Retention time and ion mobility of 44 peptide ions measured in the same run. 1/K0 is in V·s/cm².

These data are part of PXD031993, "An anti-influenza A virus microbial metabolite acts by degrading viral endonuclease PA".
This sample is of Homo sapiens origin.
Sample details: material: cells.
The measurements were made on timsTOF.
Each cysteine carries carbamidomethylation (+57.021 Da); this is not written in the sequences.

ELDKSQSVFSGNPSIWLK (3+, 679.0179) RT 60.4 min; 1/K0 = 0.917
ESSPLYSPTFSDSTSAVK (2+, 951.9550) RT 44.8 min; 1/K0 = 1.127
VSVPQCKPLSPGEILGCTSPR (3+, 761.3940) RT 49.2 min; 1/K0 = 0.967
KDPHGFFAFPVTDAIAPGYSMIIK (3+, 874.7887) RT 79.8 min; 1/K0 = 1.013
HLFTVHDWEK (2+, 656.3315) RT 30.6 min; 1/K0 = 0.989
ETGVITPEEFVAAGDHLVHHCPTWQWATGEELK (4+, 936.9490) RT 77.3 min; 1/K0 = 1.053
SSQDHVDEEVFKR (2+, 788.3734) RT 15.2 min; 1/K0 = 1.044
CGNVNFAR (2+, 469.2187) RT 13.2 min; 1/K0 = 0.825
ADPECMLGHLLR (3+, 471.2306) RT 57.0 min; 1/K0 = 0.800
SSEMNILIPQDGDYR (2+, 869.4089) RT 53.9 min; 1/K0 = 1.102
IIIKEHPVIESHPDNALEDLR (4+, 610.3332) RT 39.3 min; 1/K0 = 0.945
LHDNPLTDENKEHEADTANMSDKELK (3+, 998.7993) RT 19.8 min; 1/K0 = 1.088
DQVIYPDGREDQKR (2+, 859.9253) RT 11.5 min; 1/K0 = 1.068
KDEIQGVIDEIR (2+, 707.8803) RT 47.8 min; 1/K0 = 0.982
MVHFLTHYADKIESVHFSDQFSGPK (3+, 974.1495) RT 52.7 min; 1/K0 = 1.173
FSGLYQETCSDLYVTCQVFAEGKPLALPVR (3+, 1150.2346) RT 79.8 min; 1/K0 = 1.264
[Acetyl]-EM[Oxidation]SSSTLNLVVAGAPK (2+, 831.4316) RT 35.6 min; 1/K0 = 1.077
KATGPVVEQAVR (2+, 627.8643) RT 11.9 min; 1/K0 = 0.937
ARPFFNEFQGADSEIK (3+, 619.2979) RT 46.2 min; 1/K0 = 0.821
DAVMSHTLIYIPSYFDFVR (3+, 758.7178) RT 86.0 min; 1/K0 = 1.018
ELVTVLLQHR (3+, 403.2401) RT 47.5 min; 1/K0 = 0.763
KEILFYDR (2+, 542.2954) RT 29.4 min; 1/K0 = 0.895
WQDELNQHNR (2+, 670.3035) RT 12.9 min; 1/K0 = 0.959
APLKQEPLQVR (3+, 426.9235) RT 18.8 min; 1/K0 = 0.779
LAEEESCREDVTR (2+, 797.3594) RT 8.7 min; 1/K0 = 1.042
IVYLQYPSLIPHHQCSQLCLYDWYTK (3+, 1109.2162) RT 73.5 min; 1/K0 = 1.136
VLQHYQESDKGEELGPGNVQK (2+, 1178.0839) RT 16.7 min; 1/K0 = 1.303
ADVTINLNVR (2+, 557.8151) RT 41.5 min; 1/K0 = 0.891
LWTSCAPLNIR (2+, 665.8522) RT 52.5 min; 1/K0 = 0.968
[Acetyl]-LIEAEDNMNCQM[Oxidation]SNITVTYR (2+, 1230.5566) RT 33.3 min; 1/K0 = 1.307
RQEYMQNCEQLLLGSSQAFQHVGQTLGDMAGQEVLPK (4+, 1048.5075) RT 80.4 min; 1/K0 = 1.027
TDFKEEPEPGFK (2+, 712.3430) RT 23.1 min; 1/K0 = 0.993
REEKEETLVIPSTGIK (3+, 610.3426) RT 31.9 min; 1/K0 = 0.885
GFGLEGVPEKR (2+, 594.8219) RT 28.0 min; 1/K0 = 0.938
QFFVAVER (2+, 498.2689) RT 42.3 min; 1/K0 = 0.843
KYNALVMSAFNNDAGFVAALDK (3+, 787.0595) RT 74.2 min; 1/K0 = 0.952
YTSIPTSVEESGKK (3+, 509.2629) RT 18.7 min; 1/K0 = 0.782
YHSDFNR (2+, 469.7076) RT 7.4 min; 1/K0 = 0.815
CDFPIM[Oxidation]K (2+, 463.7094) RT 24.2 min; 1/K0 = 0.817
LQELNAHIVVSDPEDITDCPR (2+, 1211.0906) RT 50.0 min; 1/K0 = 1.279
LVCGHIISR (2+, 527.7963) RT 15.3 min; 1/K0 = 0.901
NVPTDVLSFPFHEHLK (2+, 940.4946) RT 59.6 min; 1/K0 = 1.227
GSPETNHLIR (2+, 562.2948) RT 11.1 min; 1/K0 = 0.903
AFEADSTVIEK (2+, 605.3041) RT 27.7 min; 1/K0 = 0.903